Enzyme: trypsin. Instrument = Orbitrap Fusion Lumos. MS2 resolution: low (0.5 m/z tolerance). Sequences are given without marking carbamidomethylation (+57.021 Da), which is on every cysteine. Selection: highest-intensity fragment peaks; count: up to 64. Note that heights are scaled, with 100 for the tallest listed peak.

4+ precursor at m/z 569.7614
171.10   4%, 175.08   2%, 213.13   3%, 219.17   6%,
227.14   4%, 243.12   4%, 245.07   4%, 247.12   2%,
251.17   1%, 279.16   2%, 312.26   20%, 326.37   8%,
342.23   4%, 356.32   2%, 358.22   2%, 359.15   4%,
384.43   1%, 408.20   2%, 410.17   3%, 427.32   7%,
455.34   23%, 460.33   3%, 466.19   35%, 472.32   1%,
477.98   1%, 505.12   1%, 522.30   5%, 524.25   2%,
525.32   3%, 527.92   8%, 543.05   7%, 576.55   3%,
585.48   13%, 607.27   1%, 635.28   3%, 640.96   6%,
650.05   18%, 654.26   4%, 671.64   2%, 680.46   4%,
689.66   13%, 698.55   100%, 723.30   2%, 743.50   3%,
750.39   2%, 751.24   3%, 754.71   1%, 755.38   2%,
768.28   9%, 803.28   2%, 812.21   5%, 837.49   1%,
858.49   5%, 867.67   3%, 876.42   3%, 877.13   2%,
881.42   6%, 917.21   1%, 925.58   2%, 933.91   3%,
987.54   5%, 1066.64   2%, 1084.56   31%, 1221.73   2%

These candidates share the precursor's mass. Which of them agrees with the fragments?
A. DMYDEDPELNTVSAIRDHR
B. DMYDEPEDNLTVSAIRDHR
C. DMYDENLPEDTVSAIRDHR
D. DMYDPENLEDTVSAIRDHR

C, DMYDENLPEDTVSAIRDHR.

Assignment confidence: 99%
Peak assignments:
  219.17 a2
  247.12 b2
  312.26 y2
  410.17 b3
  427.32 y3
  466.19 y12 3+
  525.32 b4
  527.92 y9 2+
  585.48 y10 2+
  640.96 y11-H2O 2+
  650.05 y11 2+
  654.26 b5
  689.66 y12-H2O 2+
  698.55 y12 2+
  751.24 b6-NH3
  768.28 b6
  812.21 y14 2+
  876.42 y15 2+
  881.42 b7